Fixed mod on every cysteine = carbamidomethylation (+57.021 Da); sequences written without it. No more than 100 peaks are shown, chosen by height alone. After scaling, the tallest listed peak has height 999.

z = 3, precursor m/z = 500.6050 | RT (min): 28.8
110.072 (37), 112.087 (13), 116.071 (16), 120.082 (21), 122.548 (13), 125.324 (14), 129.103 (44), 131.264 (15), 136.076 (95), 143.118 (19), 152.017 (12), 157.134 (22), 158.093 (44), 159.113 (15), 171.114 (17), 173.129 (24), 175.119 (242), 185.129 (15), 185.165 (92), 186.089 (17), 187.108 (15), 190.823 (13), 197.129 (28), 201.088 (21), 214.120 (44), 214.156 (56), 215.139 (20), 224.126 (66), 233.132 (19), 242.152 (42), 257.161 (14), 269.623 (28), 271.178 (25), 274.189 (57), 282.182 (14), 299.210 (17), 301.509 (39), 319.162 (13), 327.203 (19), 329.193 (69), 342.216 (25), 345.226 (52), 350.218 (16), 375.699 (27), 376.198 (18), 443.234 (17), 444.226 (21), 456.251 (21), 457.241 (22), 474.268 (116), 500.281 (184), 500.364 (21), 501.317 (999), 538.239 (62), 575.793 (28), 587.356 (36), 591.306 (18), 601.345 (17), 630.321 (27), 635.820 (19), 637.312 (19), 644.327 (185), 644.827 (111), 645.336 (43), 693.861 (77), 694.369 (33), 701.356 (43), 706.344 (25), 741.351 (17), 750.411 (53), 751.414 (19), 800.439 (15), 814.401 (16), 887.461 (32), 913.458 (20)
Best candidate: LVHREDYIEAVR (confidence 80%) or LVHREDYLEAVR (confidence 15%)
Observed mass: 1498.793 Da
Peak identities, taking the likeliest candidate:
immonium H: 110.07
immonium R-NH3: 112.09
immonium Y: 136.08
internal AV-CO: 143.12
y1-NH3: 158.09
internal AV: 171.11
y1: 175.12
a2: 185.17
internal EA: 201.09
y2-NH3: 257.16
y2: 274.19
y3: 345.23
b3: 350.22
b6 2+: 375.70
b6 2+ 13C: 376.20
y4-H2O: 456.25
y4-NH3: 457.24
y4: 474.27
internal HRED: 538.24
y9 2+: 575.79
y5: 587.36
y10-NH3 2+: 635.82
y10 2+: 644.33
y10 2+ 13C: 644.83
y11 2+: 693.86
y11 2+ 13C: 694.37
y6: 750.41
y6 13C: 751.41
b7: 913.46

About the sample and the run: Taxon: Streptomyces peucetius subsp. caesius. Protease: trypsin. MS/MS on Q Exactive HF, fragmentation by HCD.